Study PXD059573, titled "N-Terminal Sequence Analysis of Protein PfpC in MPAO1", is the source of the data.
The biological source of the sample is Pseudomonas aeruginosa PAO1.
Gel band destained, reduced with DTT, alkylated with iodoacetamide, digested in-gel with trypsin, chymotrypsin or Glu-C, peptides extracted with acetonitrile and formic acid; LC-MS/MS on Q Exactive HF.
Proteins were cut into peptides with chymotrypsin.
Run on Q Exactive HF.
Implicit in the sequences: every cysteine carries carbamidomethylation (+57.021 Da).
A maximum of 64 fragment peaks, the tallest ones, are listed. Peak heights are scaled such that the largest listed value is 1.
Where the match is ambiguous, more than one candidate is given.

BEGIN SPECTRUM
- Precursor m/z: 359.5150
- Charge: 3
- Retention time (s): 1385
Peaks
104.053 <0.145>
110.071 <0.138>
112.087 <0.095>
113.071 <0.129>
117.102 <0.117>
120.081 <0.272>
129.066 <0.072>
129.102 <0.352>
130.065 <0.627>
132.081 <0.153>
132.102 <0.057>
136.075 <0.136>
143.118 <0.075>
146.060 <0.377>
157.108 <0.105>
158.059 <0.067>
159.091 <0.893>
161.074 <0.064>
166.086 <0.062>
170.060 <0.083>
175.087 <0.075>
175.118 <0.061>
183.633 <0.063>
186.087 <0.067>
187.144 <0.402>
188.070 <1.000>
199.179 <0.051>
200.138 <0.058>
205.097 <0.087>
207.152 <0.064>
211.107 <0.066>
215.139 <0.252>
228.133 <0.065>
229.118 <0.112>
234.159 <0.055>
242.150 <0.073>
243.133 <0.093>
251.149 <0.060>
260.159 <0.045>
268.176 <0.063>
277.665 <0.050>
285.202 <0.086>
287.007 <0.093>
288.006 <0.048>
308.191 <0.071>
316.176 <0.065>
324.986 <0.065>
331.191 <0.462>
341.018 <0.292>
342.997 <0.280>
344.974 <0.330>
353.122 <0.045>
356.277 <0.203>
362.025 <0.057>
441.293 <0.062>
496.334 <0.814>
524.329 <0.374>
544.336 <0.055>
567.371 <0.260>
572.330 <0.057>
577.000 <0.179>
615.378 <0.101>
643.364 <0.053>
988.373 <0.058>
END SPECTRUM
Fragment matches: Imm-M (104.053) | Imm-R-NH3 (112.087) | Imm-W (159.091) | b3-H2O++ (183.633) | y1 (205.097) | b2-NH3 (268.176) | b5-H2O++ (277.665) | b2 (285.202) | a3 (356.277) | b4 (441.293) | a5 (544.336) | b5 (572.330) | b6 (643.364)
Possible sequences:
- RKVGMANDW, probability 0.95
Modifications: none; Elemental formula: C46H73N15O13S; Calculated mass: 1075.5233 Da; Error: -0.1 ppm; Bond coverage: 5 of 8; Source protein: Putative 2C-like protein phosphatase (PA4673.14, C6JW52); Residues: 100-108; Protein's organism: Pseudomonas aeruginosa; Measured neutral mass: 1075.523 Da; Residues whose order the peaks leave open: R1-K2, V3-G4, N7-D8